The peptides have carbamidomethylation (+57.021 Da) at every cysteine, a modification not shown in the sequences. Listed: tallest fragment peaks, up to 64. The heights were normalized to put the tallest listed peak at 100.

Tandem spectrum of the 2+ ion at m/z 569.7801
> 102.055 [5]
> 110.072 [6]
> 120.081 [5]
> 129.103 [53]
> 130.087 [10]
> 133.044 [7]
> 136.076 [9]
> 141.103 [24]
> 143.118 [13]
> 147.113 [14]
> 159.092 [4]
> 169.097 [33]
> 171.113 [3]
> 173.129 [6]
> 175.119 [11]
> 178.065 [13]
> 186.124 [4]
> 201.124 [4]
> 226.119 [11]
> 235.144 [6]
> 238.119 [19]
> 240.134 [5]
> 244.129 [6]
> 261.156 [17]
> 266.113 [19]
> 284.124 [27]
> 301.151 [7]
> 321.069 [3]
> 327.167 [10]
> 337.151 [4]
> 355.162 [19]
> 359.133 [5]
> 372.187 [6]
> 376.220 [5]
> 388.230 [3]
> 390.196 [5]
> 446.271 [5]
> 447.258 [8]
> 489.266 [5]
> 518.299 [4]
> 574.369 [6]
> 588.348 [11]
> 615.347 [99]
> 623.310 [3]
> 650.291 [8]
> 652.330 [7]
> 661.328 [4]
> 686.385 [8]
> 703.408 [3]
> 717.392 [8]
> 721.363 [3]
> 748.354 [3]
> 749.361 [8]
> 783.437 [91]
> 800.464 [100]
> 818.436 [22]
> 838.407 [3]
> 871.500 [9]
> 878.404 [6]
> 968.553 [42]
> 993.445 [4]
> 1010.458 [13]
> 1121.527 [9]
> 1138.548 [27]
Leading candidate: KGDWYVENK - 99%
Formula: C52H75N13O16; Precursor mass error: +0.2 ppm; Explained intensity: 31%; Backbone bonds with an ion: 8 of 8; Source protein: Calpain, putative cysteine peptidase, Clan CA, family C2, putative (TB927.1.2120, Q4GZ09); Taxon: Trypanosoma brucei; Neutral mass: 1137.546 Da
Peak labels:
> 102.055 [5] = imm E
> 110.072 [6] = n/a
> 120.081 [5] = n/a
> 129.103 [53] = y1-H2O
> 130.087 [10] = y1-NH3
> 133.044 [7] = n/a
> 136.076 [9] = imm Y
> 141.103 [24] = n/a
> 143.118 [13] = n/a
> 147.113 [14] = y1
> 159.092 [4] = imm W
> 169.097 [33] = b2-NH3
> 171.113 [3] = n/a
> 173.129 [6] = n/a
> 175.119 [11] = n/a
> 178.065 [13] = n/a
> 186.124 [4] = b2
> 201.124 [4] = n/a
> 226.119 [11] = n/a
> 235.144 [6] = n/a
> 238.119 [19] = n/a
> 240.134 [5] = n/a
> 244.129 [6] = y2-NH3
> 261.156 [17] = y2
> 266.113 [19] = n/a
> 284.124 [27] = b3-NH3
> 301.151 [7] = b3
> 321.069 [3] = n/a
> 327.167 [10] = n/a
> 337.151 [4] = n/a
> 355.162 [19] = n/a
> 359.133 [5] = int. GDW
> 372.187 [6] = y3-H2O
> 376.220 [5] = n/a
> 388.230 [3] = n/a
> 390.196 [5] = y3
> 446.271 [5] = n/a
> 447.258 [8] = n/a
> 489.266 [5] = y4
> 518.299 [4] = n/a
> 574.369 [6] = n/a
> 588.348 [11] = n/a
> 615.347 [99] = n/a
> 623.310 [3] = n/a
> 650.291 [8] = b5
> 652.330 [7] = y5
> 661.328 [4] = n/a
> 686.385 [8] = n/a
> 703.408 [3] = n/a
> 717.392 [8] = n/a
> 721.363 [3] = a6
> 748.354 [3] = n/a
> 749.361 [8] = b6
> 783.437 [91] = n/a
> 800.464 [100] = n/a
> 818.436 [22] = n/a
> 838.407 [3] = y6
> 871.500 [9] = n/a
> 878.404 [6] = b7
> 968.553 [42] = n/a
> 993.445 [4] = n/a
> 1010.458 [13] = y8
> 1121.527 [9] = n/a
> 1138.548 [27] = precursor

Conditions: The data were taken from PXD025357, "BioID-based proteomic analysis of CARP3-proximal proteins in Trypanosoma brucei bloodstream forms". The sample comes from Trypanosoma brucei. Conditions of this sample: material: cells; time: bloodstream form. Enzyme used for proteolysis: trypsin. Analysis was carried out on Q Exactive. Fragments with a clear isotope pattern were recalculated as singly charged ions.